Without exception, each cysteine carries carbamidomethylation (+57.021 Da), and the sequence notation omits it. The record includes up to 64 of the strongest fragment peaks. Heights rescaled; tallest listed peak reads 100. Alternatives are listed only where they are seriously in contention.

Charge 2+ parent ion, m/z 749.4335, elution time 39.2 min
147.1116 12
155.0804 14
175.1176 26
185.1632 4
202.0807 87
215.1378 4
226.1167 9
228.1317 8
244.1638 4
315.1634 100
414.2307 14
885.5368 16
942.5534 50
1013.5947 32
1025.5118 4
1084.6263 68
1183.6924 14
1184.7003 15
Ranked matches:
* SNLVAAGPIDTIAKK | 0.99
Modified residues: none
Calculated monoisotopic mass: 1496.8562 Da
Explained intensity: 92%
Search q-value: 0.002
Measured neutral mass: 1496.852 Da
Assignments: 147.1116 [y1 +K] | 885.5368 [y8] | 942.5534 [y9 +G] | 1013.5947 [y10 +A] | 1084.6263 [y11 +A] | 1183.6924 [y12 +V] | 202.0807 [b2 +SN] | 315.1634 [b3 +L] | 414.2307 [b4 +V] | 155.0804 [internal-GP] | 215.1378 [internal-TI] | 226.1167 [internal-AGP] | 228.1317 [internal-NL] | 1184.7003 [y12 iso1]

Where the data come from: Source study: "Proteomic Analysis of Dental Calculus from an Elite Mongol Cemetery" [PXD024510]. Shotgun palaeoproteomics of ancient human dental calculus from Mongol-era elite individuals in permafrost burials was used to detect dietary proteins, especially milk proteins from yak, horse, cattle and sheep/goat. Calculus from 11 adult individuals was analysed, one run per individual, with no experimental groups. Conditions of this sample: organism: Homo sapiens; material: dental calculus (archaeological); extract: SP3 protein extraction, trypsin digest. The sample was digested using trypsin.